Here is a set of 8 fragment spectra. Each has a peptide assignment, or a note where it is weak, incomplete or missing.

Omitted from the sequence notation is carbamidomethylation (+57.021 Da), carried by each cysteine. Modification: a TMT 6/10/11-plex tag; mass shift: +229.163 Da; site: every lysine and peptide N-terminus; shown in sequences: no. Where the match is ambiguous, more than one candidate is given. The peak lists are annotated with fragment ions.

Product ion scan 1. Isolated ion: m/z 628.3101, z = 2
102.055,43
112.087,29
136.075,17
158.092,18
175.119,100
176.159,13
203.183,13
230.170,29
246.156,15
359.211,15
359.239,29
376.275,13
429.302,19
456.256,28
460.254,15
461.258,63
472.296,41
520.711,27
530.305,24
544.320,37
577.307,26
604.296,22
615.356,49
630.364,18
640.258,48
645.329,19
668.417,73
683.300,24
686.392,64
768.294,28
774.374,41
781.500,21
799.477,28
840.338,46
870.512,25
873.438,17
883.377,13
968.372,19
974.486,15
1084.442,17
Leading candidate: no confident match
Neutral mass: 1254.606 Da

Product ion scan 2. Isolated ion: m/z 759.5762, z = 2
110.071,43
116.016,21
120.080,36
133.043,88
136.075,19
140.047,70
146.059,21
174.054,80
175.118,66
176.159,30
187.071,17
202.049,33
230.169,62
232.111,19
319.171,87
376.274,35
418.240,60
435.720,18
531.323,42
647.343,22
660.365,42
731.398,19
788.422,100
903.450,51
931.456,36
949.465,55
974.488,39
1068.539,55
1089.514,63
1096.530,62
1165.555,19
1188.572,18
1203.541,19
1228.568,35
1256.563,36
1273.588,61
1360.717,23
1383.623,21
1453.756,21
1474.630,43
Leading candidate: unknown
Neutral mass: 1517.138 Da

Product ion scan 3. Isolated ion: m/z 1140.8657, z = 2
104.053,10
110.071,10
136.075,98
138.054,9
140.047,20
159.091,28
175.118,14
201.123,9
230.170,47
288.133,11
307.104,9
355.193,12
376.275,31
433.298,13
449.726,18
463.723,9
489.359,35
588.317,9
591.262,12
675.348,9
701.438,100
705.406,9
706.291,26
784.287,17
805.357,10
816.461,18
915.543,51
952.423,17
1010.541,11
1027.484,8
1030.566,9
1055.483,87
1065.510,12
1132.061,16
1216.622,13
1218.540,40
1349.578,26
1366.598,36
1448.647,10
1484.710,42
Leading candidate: unidentified
Neutral mass: 2279.717 Da

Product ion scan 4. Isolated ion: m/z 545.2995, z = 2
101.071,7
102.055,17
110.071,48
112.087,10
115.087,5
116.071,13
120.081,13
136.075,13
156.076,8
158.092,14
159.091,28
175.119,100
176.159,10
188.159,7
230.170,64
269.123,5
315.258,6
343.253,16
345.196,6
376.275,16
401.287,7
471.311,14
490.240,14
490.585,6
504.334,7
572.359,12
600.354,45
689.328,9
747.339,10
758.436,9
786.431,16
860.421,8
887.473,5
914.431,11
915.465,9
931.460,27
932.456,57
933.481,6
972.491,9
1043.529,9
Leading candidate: not identified
Neutral mass: 1088.584 Da

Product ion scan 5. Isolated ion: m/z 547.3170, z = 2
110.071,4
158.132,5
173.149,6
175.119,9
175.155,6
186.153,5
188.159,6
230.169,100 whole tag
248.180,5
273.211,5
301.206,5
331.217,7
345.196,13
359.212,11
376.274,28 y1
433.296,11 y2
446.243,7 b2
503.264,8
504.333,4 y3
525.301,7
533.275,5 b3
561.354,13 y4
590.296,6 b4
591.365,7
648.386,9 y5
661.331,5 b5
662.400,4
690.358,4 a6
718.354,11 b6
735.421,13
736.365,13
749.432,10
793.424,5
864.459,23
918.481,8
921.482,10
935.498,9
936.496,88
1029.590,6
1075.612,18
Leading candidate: SESGAGK [likely]
Neutral mass: 1092.619 Da

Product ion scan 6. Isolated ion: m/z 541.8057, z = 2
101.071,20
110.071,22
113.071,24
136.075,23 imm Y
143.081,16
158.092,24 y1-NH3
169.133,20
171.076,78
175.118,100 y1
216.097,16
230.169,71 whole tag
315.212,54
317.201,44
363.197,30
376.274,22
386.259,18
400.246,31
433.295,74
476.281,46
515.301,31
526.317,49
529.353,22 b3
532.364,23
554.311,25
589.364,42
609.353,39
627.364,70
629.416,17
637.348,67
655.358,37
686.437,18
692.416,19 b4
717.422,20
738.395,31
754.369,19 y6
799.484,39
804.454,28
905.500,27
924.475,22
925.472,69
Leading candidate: VTVYSER [likely]
Neutral mass: 1081.597 Da

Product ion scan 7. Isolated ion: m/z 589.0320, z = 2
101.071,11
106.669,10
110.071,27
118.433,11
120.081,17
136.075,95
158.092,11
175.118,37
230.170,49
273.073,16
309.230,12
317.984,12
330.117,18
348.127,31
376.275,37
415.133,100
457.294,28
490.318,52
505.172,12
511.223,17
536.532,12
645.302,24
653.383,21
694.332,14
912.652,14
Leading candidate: no confident match
Neutral mass: 1176.049 Da

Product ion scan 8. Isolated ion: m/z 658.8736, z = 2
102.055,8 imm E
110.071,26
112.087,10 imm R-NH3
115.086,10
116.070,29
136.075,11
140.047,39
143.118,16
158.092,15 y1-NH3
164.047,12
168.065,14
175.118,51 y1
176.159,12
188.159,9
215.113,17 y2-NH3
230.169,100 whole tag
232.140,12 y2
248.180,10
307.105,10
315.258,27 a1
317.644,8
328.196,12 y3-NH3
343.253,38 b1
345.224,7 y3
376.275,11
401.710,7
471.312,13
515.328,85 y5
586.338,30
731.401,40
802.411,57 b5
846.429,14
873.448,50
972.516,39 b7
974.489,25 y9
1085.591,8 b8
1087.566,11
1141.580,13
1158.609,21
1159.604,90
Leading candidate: IDNETGIIGR [likely]
Neutral mass: 1315.733 Da

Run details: The origin of the sample is Nematostella vectensis. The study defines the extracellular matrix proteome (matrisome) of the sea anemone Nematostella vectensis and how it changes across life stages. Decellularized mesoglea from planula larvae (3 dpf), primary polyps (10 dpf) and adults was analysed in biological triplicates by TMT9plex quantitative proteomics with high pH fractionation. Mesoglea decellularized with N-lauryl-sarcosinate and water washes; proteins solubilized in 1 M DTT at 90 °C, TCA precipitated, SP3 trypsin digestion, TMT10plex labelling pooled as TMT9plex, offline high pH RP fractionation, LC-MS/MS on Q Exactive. Protease: trypsin. The instrument in this experiment was Q Exactive.